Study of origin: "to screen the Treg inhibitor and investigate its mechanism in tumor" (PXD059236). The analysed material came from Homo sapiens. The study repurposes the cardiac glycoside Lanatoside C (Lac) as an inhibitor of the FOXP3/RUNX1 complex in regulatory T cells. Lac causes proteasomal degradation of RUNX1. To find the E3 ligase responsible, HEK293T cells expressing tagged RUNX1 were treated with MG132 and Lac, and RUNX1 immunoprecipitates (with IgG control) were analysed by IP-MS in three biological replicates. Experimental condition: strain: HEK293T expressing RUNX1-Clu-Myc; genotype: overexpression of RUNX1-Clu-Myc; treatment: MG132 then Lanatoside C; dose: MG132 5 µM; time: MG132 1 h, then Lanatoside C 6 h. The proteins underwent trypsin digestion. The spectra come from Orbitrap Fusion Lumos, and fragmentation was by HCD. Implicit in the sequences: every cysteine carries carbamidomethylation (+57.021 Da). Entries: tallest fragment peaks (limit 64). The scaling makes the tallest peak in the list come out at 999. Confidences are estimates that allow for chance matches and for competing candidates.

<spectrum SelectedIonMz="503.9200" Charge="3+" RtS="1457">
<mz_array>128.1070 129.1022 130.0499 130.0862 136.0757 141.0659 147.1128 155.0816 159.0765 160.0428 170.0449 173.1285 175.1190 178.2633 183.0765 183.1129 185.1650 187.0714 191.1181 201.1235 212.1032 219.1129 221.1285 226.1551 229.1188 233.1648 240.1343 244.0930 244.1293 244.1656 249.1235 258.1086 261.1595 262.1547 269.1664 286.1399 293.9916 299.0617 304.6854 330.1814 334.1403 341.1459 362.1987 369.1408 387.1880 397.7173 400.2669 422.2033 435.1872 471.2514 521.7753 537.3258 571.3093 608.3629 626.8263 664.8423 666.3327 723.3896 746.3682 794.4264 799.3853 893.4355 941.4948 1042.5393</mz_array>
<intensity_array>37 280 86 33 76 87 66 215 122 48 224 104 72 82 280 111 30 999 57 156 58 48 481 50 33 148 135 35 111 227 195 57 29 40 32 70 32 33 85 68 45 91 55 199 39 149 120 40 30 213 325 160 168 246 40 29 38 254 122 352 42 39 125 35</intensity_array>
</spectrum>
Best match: (pyro)-QAGEVTFADAHRPK (99%)
Molecular formula: C66H100N20O21 | Mass error: +0.6 ppm | Bond coverage: 11 of 13 | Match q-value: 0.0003 | Protein match: Serine/arginine-rich splicing factor 5 (SRSF5, Q13243) | Residues: 130-143 | Precursor neutral mass: 1508.738 Da | Order not shown by the fragments: Q1-A2, G3-E4
Peak assignments:
129.10,y1-H2O
130.09,y1-NH3
147.11,y1
155.08,a2
159.08,internal-GE-CO
173.13,internal-VT-CO
183.08,b2
183.11,internal-VT-H2O
187.07,internal-GE
191.12,internal-FA-CO
201.12,internal-VT
212.10,a3
219.11,internal-FA
221.13,internal-TF-CO
226.16,y2-H2O
229.12,internal-EV
244.17,y2
249.12,internal-TF
258.11,internal-AGE
269.17,y4++
286.14,internal-GEV
304.69,y5++
334.14,internal-FAD
341.15,a4
362.20,y6++
369.14,b4
387.19,internal-GEVT
397.72,y7++
400.27,y3
435.19,internal-TFAD
471.25,y8++
521.78,y9++
537.33,y4
571.31,y10++
608.36,y5
626.83,y11-H2O++
723.39,y6
794.43,y7
941.49,y8
1042.54,y9